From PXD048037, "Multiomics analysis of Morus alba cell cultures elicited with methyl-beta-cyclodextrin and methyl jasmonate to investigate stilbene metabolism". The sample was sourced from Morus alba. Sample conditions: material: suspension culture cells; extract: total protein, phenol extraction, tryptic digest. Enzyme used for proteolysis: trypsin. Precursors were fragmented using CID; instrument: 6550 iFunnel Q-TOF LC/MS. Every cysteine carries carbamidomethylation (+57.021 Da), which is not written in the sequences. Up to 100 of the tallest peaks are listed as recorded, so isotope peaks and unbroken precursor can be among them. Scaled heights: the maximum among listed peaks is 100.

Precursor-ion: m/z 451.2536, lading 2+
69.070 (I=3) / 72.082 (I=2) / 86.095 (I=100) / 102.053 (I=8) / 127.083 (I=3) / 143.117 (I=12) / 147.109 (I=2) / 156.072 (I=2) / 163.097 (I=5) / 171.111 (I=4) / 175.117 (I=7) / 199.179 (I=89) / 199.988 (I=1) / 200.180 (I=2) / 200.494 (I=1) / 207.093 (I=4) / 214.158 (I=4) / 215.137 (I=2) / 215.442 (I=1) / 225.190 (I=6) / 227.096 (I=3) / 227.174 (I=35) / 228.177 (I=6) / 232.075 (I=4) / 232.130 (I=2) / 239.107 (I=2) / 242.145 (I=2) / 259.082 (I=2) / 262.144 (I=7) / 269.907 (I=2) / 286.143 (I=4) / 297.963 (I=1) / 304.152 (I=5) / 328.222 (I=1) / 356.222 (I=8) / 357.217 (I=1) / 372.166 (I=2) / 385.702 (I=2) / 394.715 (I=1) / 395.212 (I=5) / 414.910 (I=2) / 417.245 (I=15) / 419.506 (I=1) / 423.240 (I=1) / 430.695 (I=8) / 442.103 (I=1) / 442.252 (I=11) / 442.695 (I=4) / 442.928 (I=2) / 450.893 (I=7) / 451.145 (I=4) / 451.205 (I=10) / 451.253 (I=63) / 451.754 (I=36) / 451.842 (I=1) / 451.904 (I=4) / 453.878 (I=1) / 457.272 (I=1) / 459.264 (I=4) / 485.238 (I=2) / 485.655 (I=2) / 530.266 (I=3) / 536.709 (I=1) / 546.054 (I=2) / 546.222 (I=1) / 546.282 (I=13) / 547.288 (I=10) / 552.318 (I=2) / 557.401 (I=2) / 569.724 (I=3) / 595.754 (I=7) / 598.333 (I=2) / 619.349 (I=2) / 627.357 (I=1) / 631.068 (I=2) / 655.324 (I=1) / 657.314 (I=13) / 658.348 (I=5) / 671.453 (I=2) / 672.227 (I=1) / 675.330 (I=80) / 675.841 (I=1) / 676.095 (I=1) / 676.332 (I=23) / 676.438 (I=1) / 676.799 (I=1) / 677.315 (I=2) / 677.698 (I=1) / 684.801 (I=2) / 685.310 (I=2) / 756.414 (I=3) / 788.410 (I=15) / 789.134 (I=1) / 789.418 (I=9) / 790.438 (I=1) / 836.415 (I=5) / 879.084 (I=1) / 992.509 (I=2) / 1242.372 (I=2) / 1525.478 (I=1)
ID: LLEELER 98%
Modified residues: none
Error: +1.1 ppm
Explained intensity: 72%
Precursor neutral mass: 900.493 Da
Peak annotations:
175.117  y1
417.245  y3
546.282  y4
675.330  y5
788.410  y6
394.715  y6++
227.174  b2
356.222  b3
598.333  b5
657.314  y5-H2O
385.702  y6-H2O++
199.179  a2
328.222  a3
442.252  parent-H2O++
451.253  parent++
86.095  imm L/I
102.053  imm E
200.180  a2 M+1
228.177  b2 M+1
451.754  parent++ M+1
547.288  y4 M+1
676.332  y5 M+1
789.418  y6 M+1